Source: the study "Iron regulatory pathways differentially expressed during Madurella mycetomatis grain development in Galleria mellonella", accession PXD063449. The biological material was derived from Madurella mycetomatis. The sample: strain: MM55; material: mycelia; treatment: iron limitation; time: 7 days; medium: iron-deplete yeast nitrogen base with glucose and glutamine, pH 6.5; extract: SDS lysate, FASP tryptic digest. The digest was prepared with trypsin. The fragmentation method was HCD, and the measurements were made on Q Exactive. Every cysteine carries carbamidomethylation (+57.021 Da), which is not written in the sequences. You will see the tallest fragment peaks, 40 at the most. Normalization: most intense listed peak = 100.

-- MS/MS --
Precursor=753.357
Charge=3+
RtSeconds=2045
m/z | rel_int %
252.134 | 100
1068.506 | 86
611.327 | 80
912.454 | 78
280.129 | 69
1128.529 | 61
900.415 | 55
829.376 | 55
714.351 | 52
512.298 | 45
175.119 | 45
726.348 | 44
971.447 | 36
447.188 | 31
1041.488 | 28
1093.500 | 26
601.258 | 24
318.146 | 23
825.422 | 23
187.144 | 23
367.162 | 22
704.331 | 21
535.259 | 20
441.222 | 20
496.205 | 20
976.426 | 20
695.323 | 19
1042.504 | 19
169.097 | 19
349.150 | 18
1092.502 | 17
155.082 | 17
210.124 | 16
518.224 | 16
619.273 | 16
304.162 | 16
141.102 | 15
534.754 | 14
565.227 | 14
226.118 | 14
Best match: LTPGYEATVEEPAADSDSLHR
Match probability: 90%
Mods: none
Chemical formula: C96H148N26O37
Calculated monoisotopic mass: 2257.0499 Da
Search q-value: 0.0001
Precursor neutral mass: 2257.049 Da
Order not fixed by the main ion series: L1-E11, S16-D17, S18-H20
Peaks accounted for:
ion	m/z
y1	175.119
a2	187.144
int(PGY)	318.146
int(PGYE)	447.188
y4	512.298
int(PGYEA)	518.224
y10 2+	534.754
int(PGYEAT)	619.273
y13-H2O 2+	704.331
y6	714.351
y7	829.376
y8	900.415
y9	971.447
y10	1068.506